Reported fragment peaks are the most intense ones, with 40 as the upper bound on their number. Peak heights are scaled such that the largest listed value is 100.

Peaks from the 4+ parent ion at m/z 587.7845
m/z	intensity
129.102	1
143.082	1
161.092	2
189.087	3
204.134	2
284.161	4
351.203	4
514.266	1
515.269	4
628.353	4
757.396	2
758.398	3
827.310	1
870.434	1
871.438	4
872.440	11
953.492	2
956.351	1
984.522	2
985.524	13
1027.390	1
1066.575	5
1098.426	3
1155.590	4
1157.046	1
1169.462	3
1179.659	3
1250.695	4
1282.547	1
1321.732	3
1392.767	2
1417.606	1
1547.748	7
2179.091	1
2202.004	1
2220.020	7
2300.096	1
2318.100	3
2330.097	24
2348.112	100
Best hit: KSESEVEEAAAIIAQRPDNPR + a calcium ion in place of two protons (+37.947 Da) (site open)
Certainty: tentative, 40%
Other possibilities: none close
Observed mass: 2347.109 Da
Ion assignments:
129.102	1	n/a
143.082	1	n/a
161.092	2	n/a
189.087	3	n/a
204.134	2	n/a
284.161	4	n/a
351.203	4	n/a
514.266	1	n/a
515.269	4	n/a
628.353	4	n/a
757.396	2	n/a
758.398	3	n/a
827.310	1	b7+
870.434	1	n/a
871.438	4	n/a
872.440	11	n/a
953.492	2	y8+
956.351	1	b8+
984.522	2	n/a
985.524	13	n/a
1027.390	1	b9+
1066.575	5	y9+
1098.426	3	b10+
1155.590	4	n/a
1157.046	1	n/a
1169.462	3	b11+
1179.659	3	y10+
1250.695	4	y11+
1282.547	1	b12+
1321.732	3	y12+
1392.767	2	y13+
1417.606	1	n/a
1547.748	7	n/a
2179.091	1	n/a
2202.004	1	y20-H2O+
2220.020	7	y20+
2300.096	1	n/a
2318.100	3	n/a
2330.097	24	n/a
2348.112	100	parent+

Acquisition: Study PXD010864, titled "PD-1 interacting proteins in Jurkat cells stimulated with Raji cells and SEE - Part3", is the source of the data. Sample organism: Homo sapiens. Recorded for this sample: strain: Jurkat T cells with Raji B cells; material: cell lysate; extract: Strep-Tactin affinity purification of PD-1 complexes. Digestion protease: trypsin. Tandem mass spectra were obtained on Orbitrap Fusion Lumos. Peaks come from MaxQuant's processed lists, in which most multiply charged fragments are given as 1+.